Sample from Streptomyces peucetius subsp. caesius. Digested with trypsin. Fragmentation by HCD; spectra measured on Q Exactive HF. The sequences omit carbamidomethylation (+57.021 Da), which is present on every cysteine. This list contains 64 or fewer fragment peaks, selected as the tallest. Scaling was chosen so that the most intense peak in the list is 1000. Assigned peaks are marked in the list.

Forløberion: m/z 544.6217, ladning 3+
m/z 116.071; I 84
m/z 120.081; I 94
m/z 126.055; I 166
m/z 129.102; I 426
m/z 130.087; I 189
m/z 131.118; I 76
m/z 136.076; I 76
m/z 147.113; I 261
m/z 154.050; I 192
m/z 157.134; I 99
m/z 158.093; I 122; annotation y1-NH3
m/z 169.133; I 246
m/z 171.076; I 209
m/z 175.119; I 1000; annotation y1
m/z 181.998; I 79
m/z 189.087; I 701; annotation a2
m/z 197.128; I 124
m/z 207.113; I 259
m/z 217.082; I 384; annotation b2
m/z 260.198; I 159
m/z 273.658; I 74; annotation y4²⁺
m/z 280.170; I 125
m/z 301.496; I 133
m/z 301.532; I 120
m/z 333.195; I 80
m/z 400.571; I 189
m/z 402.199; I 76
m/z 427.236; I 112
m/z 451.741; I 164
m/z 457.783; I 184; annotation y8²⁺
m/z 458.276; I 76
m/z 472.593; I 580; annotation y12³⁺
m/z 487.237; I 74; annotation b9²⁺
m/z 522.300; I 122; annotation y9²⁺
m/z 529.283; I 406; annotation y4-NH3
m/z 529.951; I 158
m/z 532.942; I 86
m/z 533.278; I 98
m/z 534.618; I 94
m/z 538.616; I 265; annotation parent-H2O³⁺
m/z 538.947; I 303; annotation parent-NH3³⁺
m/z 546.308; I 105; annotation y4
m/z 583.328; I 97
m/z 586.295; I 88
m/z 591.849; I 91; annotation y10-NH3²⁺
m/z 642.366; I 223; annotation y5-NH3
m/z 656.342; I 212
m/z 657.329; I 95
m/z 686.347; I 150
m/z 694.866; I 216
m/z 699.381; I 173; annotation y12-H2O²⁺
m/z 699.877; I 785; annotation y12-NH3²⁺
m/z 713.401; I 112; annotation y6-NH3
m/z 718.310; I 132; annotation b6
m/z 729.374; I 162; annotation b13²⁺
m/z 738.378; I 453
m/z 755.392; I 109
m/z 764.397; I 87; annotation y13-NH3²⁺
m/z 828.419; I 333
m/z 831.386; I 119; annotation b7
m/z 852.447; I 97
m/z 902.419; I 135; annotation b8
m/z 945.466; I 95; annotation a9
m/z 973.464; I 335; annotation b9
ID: SESERELAALTNRR - very high
Modified residues: none; Monoisotopic mass: 1630.8387 Da; Error: +2.8 ppm; Explained intensity: 53%; Bond coverage: 8 of 13; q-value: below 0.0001; Neutral mass: 1630.843 Da